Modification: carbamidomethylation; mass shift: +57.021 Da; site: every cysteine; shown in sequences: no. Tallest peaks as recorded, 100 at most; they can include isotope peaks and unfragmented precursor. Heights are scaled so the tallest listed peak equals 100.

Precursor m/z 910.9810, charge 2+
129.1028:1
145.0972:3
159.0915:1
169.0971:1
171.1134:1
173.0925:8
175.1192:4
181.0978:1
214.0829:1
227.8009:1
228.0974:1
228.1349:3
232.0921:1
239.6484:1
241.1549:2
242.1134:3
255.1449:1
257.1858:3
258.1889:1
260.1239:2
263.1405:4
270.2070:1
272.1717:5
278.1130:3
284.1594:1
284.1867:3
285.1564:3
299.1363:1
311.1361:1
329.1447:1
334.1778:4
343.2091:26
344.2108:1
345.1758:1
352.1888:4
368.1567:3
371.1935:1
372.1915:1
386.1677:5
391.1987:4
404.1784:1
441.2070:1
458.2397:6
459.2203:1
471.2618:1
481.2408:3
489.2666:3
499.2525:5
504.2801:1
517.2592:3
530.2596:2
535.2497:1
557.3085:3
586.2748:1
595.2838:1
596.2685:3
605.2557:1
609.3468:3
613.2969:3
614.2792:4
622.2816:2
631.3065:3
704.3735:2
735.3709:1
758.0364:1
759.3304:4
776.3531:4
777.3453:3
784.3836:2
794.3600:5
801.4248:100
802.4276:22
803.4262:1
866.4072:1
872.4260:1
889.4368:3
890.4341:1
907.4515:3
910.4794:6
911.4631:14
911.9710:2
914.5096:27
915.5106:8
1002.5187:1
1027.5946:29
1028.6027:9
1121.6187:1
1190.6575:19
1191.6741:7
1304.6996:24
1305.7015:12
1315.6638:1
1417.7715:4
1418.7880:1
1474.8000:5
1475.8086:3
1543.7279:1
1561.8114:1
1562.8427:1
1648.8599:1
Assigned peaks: y1 +R at 175.1192 | y2 +P at 272.1717 | y3 +A at 343.2091 | y4 +D at 458.2397 | y5 +V at 557.3085 | y6 +F at 704.3735 | y7 +P at 801.4248 | y8 +I at 914.5096 | y9 +L at 1027.5946 | y10 +Y at 1190.6575 | y11 +N at 1304.6996 | y12 +L at 1417.7715 | y13 +G at 1474.8000 | y15 +SS at 1648.8599 | b2 +TA at 173.0925 | b3 +S at 260.1239 | b5 +SG at 404.1784 | b6 +L at 517.2592 | b7 +N at 631.3065 | b8 +Y at 794.3600 | b9 +L at 907.4515 | y2-NH3 at 255.1449 | y4-NH3 at 441.2070 | b3-H2O at 242.1134 | b4-H2O at 329.1447 | b5-H2O at 386.1677 | b6-H2O at 499.2525 | b7-H2O at 613.2969 | b7-NH3 at 614.2792 | b8-H2O at 776.3531 | b8-NH3 at 777.3453 | b9-H2O at 889.4368 | b10-H2O at 1002.5187 | a2 at 145.0972 | a6 at 489.2666 | int(AP) at 169.0971 | int(GL) at 171.1134 | int(SSG-H2O) at 214.0829 | int(LN) at 228.1349 | int(SSG) at 232.0921 | int(NY) at 278.1130 | int(GLN) at 285.1564 | int(SSGL) at 345.1758 | int(LNY) at 391.1987 | int(PFVD) at 459.2203 | int(LNYL) at 504.2801 | int(PFVDA) at 530.2596 | y3 iso1 at 344.2108 | y7 iso1 at 802.4276 | y7 iso2 at 803.4262 | b9-H2O iso1 at 890.4341 | y8 iso1 at 915.5106 | y9 iso1 at 1028.6027 | y11 iso1 at 1305.7015 | y13 iso1 at 1475.8086
Sequence: TASSGLNYLIPFVDAPR [99%]
Explained intensity: 80% | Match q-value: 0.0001 | Source protein: Protein QmcA (MXAN_3984, Q1D5A9) | Taxon: Myxococcus xanthus

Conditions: Species sampled: Myxococcus xanthus DK 1622. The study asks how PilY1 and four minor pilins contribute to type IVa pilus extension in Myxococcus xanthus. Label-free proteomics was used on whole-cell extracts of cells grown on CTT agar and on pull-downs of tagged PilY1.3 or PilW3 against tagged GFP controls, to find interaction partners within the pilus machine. Conditions of this sample: strain: DK1622 derivative. Digest: trypsin. The instrument in this experiment was Q Exactive.